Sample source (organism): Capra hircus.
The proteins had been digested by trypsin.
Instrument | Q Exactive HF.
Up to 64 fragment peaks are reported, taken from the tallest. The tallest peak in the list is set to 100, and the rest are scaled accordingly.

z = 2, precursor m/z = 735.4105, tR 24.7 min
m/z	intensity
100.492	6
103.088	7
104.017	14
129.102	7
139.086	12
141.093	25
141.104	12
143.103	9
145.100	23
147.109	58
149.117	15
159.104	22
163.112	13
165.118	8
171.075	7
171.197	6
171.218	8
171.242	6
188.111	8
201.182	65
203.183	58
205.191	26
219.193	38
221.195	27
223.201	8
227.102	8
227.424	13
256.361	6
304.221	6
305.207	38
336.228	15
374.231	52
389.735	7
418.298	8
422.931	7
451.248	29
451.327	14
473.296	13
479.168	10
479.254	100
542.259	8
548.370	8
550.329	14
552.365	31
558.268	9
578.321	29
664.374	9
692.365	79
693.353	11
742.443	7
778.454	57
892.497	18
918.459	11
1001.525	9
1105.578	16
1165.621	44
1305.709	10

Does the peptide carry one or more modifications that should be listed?
Yes - an iTRAQ 8-plex tag on the N-terminus, propionamide on C1 and an iTRAQ 8-plex tag on K7.

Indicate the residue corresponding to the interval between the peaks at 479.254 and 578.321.
The residue matching the gap of 99.067 is valine (V), residue mass 99.068.

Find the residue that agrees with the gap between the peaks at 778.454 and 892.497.
Gap 114.043: asparagine (N), residue mass 114.043.

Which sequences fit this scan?
1. (+304.21)-C(+71.04)VNPETK(+304.21) (0.90)

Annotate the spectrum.
552.365 (y2 +TK(+304.21)) | 778.454 (y4 +PE) | 389.735 (y4^2) | 892.497 (y5 +N) | 479.254 (b1 +(+304.21)-C(+71.04)) | 578.321 (b2 +V) | 692.365 (b3 +N) | 918.459 (b5 +PE) | 550.329 (a2) | 664.374 (a3)

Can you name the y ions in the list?
y2, y4 and y5.